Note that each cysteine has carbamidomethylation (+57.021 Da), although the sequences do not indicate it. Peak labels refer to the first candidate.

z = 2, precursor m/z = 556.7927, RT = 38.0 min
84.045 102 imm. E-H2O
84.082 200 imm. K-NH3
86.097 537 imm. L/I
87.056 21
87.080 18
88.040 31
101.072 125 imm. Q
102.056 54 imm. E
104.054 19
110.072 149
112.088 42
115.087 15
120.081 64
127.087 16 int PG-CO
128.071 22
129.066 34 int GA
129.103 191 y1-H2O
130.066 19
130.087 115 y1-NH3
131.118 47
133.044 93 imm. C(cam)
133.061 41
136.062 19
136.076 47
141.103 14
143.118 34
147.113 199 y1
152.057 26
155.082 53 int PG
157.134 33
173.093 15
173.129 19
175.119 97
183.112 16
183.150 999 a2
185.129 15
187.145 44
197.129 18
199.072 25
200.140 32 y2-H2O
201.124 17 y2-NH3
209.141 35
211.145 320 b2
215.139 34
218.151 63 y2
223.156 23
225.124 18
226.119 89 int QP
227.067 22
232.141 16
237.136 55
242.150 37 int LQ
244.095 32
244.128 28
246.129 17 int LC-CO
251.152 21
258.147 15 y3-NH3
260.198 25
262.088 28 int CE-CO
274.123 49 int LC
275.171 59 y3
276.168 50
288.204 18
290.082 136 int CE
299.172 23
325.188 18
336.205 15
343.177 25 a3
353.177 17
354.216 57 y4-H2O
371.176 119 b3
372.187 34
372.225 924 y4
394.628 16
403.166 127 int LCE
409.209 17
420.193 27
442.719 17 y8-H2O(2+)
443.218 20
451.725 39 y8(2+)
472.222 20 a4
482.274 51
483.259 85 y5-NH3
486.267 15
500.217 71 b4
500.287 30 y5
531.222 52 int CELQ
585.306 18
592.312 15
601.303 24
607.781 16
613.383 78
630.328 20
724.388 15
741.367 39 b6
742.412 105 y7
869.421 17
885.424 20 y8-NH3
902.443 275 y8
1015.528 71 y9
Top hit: PLCELQPGAK - 99%
Modified residues: only the fixed ones
Formula: C48H81N13O15S
Calculated monoisotopic mass: 1111.5696 Da
Precursor error: +1.1 ppm
Share of listed intensity explained: 76%
Bond coverage: 9 of 9
Protein's organism: Homo sapiens
Measured neutral mass: 1111.571 Da

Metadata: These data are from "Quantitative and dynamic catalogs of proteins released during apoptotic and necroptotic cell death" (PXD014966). Sample from Homo sapiens. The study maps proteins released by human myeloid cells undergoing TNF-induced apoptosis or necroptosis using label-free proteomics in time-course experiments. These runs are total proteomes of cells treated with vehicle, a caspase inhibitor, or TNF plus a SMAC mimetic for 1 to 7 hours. Sample details: time: 3 h; method: label-free. Proteins were subjected to digestion with trypsin. The method of fragmentation was HCD.